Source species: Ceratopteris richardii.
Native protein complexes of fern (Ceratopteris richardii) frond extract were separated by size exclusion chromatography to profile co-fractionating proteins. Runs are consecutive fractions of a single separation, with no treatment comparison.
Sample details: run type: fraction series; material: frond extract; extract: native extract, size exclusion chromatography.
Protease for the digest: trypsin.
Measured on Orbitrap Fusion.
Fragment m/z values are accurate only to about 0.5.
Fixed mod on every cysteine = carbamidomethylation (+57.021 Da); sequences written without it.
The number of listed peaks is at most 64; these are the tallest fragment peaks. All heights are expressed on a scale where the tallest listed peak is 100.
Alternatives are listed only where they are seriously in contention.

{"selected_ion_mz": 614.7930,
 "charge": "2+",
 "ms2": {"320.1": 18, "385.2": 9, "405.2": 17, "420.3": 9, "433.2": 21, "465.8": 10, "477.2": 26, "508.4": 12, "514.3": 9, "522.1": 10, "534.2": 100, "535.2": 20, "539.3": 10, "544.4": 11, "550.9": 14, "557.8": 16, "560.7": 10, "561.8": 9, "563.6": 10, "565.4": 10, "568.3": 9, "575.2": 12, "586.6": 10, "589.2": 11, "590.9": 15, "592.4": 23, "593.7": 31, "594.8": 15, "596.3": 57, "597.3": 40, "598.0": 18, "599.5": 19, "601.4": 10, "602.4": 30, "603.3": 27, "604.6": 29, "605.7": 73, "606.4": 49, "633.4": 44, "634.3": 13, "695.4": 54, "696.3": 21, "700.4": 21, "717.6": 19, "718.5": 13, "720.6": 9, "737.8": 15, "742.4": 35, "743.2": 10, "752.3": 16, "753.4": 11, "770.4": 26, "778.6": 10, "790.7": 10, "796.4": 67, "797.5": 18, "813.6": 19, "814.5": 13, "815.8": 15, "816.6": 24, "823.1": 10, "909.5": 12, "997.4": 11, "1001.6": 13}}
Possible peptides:
1. GFDIYVGGGMGR [0.99]
Monoisotopic mass: 1227.5706 Da
Cleavages seen: 8 of 11
Source protein: assimilatory sulfite reductase (ferredoxin) (KP509_16G077400, A0A8T2T4Q0)
Location: 304-315
Organism: Ceratopteris richardii
Order not fixed by the main ion series: F2-D3, G9-M10, G11-R12
Fragment annotation: 420.3 y4, 477.2 y5, 534.2 y6, 633.4 y7, 796.4 y8, 909.5 y9, 586.6 y11(2+), 320.1 b3, 433.2 b4, 596.3 b5, 695.4 b6, 752.3 b7, 997.4 b10, 568.3 a5, 605.7 precursor-H2O(2+), 535.2 y6 13C, 634.3 y7 13C, 696.3 b6 13C, 797.5 y8 13C